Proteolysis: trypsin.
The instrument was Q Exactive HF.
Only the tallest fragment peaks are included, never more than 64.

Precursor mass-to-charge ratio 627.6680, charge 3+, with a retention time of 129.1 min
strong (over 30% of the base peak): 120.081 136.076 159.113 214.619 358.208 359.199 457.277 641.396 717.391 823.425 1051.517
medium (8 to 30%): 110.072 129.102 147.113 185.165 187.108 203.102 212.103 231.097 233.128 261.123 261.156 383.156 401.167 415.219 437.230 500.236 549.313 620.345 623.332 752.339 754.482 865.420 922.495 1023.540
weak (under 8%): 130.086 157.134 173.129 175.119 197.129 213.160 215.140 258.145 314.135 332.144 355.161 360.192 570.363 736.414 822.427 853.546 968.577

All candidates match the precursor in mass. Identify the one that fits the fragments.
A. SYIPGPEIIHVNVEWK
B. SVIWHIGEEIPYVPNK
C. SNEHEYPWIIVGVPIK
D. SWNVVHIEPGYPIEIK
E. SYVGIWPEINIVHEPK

B, peptide SVIWHIGEEIPYVPNK.

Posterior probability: 0.99
Marked peaks: 457.277 (y4), 358.208 (y3), 717.391 (y6), 159.113 (a2), 1051.517 (b9), 359.199 (y6^2), 136.076 (Imm-Y), 261.156 (y2), 187.108 (b2), 261.123 (internal-PY), 129.102 (y1-H2O), 147.113 (y1), 620.345 (y5), 110.072 (Imm-H), 233.128 (internal-PY-CO), 212.103 (internal-PN), 437.230 (internal-IWH), 185.165 (internal-VI-CO), 623.332 (b5), 130.086 (y1-NH3), 736.414 (b6), 360.192 (internal-PYV), 213.160 (internal-VI), 197.129 (internal-VP)